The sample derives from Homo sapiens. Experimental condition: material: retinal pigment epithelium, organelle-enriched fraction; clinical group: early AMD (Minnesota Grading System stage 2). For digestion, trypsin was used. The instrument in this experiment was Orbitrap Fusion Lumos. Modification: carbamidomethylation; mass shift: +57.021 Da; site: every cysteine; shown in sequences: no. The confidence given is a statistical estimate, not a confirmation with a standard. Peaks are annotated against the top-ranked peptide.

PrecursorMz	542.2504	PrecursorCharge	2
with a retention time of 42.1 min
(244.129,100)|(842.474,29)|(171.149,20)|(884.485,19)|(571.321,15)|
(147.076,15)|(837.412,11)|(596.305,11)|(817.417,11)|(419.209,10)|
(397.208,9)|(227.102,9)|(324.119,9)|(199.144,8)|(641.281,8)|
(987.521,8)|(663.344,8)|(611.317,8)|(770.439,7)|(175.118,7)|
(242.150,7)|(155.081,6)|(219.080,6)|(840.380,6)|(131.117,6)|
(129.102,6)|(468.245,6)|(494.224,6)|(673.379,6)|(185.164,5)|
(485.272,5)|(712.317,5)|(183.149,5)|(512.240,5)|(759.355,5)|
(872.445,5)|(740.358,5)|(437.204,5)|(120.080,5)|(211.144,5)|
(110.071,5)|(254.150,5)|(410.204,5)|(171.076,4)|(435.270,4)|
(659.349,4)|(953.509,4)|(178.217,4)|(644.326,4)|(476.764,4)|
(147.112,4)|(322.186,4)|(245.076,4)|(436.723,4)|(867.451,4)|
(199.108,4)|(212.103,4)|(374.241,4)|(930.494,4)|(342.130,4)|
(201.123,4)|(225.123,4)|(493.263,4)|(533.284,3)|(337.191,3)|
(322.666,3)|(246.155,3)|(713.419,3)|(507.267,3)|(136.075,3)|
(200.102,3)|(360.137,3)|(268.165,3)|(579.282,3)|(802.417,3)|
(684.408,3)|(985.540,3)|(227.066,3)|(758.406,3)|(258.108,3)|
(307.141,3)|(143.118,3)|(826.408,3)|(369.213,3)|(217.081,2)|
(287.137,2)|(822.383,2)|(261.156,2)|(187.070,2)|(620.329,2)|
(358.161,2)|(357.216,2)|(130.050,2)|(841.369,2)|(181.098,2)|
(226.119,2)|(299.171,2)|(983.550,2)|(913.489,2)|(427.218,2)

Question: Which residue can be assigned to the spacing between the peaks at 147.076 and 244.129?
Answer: A difference of 97.053 is observed; it matches proline (P), residue mass 97.053.

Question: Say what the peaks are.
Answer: {"y1+": 147.08, "y2+": 244.13, "b2+": 245.08, "b3+": 342.13, "b5+": 512.24, "b6+": 641.28, "b7+": 712.32, "b8+": 840.38, "y1-NH3+": 130.05, "y2-H2O+": 226.12, "y2-NH3+": 227.10, "y8-NH3+": 822.38, "b2-H2O+": 227.07, "b3-H2O+": 324.12, "b4-H2O+": 437.20, "b5-H2O+": 494.22, "a2+": 217.08, "internal GEA": 258.11, "internal PLG": 268.17, "internal PLGE": 397.21, "internal PLGEA": 468.25, "internal PLGEAQ": 596.31}

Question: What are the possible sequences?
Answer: EDPLGEAQPQ - 0.99

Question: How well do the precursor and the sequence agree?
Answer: The deviation from the calculated m/z of 542.2513 is -1.6 ppm.

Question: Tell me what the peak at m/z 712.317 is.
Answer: Peak at m/z 712.317, assigned b7+: the first 7 residues (EDPLGEA), charge 1+.

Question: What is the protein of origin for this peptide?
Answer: Inositol polyphosphate 5-phosphatase K (INPP5K, Q9BT40), residues 438 to 447.

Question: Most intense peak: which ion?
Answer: The annotation at m/z 244.129 is y2+, which stands for the last 2 residues (PQ), charge 1+.